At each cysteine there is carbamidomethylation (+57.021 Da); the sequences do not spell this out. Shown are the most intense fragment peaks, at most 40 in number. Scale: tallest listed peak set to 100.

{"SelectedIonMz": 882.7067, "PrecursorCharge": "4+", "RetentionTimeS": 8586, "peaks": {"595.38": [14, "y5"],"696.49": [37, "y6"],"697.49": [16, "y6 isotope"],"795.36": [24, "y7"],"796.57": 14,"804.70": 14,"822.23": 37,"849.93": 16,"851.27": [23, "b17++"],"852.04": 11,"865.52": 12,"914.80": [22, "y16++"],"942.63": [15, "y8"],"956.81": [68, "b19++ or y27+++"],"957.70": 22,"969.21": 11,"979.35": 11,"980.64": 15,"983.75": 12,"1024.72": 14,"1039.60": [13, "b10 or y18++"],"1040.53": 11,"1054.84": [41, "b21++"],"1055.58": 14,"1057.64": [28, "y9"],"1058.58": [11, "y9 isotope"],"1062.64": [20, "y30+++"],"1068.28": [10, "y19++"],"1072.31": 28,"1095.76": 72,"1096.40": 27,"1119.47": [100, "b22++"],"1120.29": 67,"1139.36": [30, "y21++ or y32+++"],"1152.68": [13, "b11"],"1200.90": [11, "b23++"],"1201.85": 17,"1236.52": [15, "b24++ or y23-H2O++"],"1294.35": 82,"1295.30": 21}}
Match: LMVDMAHIAGLVAAGLHPNPVEYADFVTTTTHK(+8.01) (0.99)
Modified residues: a heavy SILAC label on K33
Elemental formula: C152[13C]6H247N39[15N]2O46S2
Cleavages seen: 12 of 32
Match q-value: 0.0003
Organism: Staphylococcus aureus
Residues whose order the peaks leave open: L1-V3, D4-L11, V12-A14, G15-H17, P18-V21, T29-K33

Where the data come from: Sample source (organism): Staphylococcus aureus subsp. aureus str. Newman. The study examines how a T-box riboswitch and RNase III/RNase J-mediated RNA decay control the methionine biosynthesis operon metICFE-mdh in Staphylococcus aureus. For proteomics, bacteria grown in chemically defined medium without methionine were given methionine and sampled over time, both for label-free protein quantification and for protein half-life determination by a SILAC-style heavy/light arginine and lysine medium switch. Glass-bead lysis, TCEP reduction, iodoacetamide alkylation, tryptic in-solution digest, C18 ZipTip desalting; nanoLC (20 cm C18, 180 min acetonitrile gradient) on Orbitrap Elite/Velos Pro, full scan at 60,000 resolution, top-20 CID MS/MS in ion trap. Enzyme: trypsin. Fragmentation was done with CID. Fragment tolerance: 0.5 m/z.